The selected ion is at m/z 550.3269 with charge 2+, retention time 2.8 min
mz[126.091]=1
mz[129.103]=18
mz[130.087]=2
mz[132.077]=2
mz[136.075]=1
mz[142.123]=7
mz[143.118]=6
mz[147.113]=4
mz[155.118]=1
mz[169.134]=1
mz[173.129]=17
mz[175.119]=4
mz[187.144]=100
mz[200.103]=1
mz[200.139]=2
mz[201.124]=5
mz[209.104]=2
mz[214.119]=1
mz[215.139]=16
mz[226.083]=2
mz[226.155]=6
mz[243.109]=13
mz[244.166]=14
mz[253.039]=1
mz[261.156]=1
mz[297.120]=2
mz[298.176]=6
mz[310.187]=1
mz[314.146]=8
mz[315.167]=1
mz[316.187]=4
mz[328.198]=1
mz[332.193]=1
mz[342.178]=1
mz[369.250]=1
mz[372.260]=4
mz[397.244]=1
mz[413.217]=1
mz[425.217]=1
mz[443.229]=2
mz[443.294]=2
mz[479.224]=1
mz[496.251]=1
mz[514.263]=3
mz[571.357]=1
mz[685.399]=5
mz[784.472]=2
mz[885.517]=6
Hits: {"TITVNQAKPK": "99%"}
Modified residues: none
Elemental formula: C48H86N14O15
Monoisotopic mass: 1098.6397 Da
Error: -0.4 ppm
Intensity explained: 85%
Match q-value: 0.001
Order taken from the database: T1-I2
Peak annotations:
* 129.10 = y1-H2O
* 130.09 = y1-NH3
* 147.11 = y1
* 173.13 = TV-CO internal
* 187.14 = a2
* 200.10 = QA internal
* 200.14 = AK internal
* 201.12 = TV internal
* 214.12 = VN internal
* 215.14 = b2
* 226.16 = y2-H2O
* 243.11 = NQ internal
* 244.17 = y2
* 298.18 = b3-H2O
* 314.15 = NQA internal
* 315.17 = TVN internal
* 316.19 = b3
* 328.20 = QAK internal
* 342.18 = VNQ internal
* 372.26 = y3
* 397.24 = b4-H2O
* 413.22 = VNQA internal
* 443.23 = TVNQ internal
* 443.29 = y4
* 571.36 = y5
* 685.40 = y6
* 784.47 = y7
* 885.52 = y8

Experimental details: The study covers Aeromonas bestiarum and Aeromonas rivuli. Sample conditions: strain: DSM 13956; material: culture supernatant (secretome); medium: M9 minimal medium with amorphous chitin 0.5 g/L. Digestion: trypsin. Instrument: Q Exactive HF (fragmentation by HCD).